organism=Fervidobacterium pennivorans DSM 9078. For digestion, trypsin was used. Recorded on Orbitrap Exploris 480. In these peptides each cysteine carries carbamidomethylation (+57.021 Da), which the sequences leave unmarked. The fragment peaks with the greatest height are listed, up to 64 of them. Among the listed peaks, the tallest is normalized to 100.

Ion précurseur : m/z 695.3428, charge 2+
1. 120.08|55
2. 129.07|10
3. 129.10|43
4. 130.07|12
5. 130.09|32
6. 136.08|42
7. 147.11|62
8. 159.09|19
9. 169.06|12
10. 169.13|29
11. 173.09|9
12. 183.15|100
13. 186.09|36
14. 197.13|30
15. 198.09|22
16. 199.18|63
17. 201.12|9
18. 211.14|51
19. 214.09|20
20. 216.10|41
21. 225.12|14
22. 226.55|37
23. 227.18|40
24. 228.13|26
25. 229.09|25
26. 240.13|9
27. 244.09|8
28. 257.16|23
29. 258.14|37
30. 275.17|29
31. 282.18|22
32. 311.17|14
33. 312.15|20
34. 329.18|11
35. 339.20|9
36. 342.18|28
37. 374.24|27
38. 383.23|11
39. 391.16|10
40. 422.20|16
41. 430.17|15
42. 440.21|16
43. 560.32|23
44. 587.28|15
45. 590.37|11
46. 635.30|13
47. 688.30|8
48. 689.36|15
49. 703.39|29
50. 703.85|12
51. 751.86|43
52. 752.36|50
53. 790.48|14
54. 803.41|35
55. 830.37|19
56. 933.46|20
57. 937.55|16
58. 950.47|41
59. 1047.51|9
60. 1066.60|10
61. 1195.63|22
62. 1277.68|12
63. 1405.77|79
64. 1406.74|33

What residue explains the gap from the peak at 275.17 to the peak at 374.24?
For a gap of 99.07, the match is valine (V), with residue mass 99.07.

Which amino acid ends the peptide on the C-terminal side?
K, lysine.

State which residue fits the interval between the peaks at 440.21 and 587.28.
The match is phenylalanine (F): gap 147.07, residue mass 147.07.

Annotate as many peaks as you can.
imm. F = 120.08 | y1-H2O = 129.10 | y1-NH3 = 130.09 | y1 = 147.11 | imm. W = 159.09 | a2 = 197.13 | b2 = 225.12 | y2-H2O = 257.16 | y2-NH3 = 258.14 | y2 = 275.17 | internal LSQ-H2O = 311.17 | b3 = 312.15 | internal LSQ = 329.18 | y3 = 374.24 | internal FNE = 391.16 | b4-H2O = 422.20 | internal NEW = 430.17 | b4 = 440.21 | y4 = 560.32 | b5 = 587.28 | y5 = 689.36 | y6 = 803.41 | b7 = 830.37 | y7 = 950.47

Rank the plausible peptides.
(-17.03)-QLSQFNEWVQK
P(correct): 99%
Likely co-fragmented peptide: ILINNIPIEEFSLSSLRK (3+, m/z 696.07): b2 = 227.18 | y7 = 790.48 | y8 = 937.55 | y10 = 1195.63 | y12 = 1405.77